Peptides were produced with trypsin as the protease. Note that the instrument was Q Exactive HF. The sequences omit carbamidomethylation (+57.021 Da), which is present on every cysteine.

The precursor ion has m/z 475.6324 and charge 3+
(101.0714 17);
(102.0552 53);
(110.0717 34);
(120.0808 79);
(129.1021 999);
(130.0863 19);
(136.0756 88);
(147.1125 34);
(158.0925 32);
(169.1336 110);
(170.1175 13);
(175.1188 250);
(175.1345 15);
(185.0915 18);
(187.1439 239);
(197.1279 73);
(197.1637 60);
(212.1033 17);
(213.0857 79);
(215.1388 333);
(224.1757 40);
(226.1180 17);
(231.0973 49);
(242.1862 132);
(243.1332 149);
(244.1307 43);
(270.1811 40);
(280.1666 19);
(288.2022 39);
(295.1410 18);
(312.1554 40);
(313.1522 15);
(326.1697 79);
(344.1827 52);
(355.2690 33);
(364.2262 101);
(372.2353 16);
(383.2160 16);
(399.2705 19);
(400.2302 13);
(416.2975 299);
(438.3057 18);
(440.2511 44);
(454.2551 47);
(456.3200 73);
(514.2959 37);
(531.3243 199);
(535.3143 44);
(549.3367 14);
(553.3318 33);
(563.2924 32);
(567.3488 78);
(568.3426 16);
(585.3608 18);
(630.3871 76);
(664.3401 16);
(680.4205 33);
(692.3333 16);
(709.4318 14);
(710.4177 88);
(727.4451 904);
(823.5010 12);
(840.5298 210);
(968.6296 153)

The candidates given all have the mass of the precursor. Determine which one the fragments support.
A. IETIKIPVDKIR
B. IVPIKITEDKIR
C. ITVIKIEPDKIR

A - IETIKIPVDKIR. Matches (b and y ions) = 12 for A, 4 for B and 5 for C.

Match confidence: 99%
Identified fragments:
mz,ion
102.0552,Imm-E
158.0925,y1-17
169.1336,int(PV-28)
175.1188,y1
197.1279,int(PV)
213.0857,int(ET-18)
215.1388,a2
231.0973,int(ET)
242.1862,int(IK)
243.1332,b2
244.1307,int(DK)
288.2022,y2
312.1554,int(PVD)
326.1697,b3-18
344.1827,b3
355.2690,int(IKI)
364.2262,y6^2+
399.2705,y3-17
416.2975,y3
438.3057,int(KIPV)
440.2511,int(PVDK)
456.3200,int(TIKI)
514.2959,y4-17
531.3243,y4
553.3318,int(PVDKI)
567.3488,b5-18
585.3608,b5
630.3871,y5
709.4318,y6-18
710.4177,y6-17
727.4451,y6
823.5010,y7-17
840.5298,y7
968.6296,y8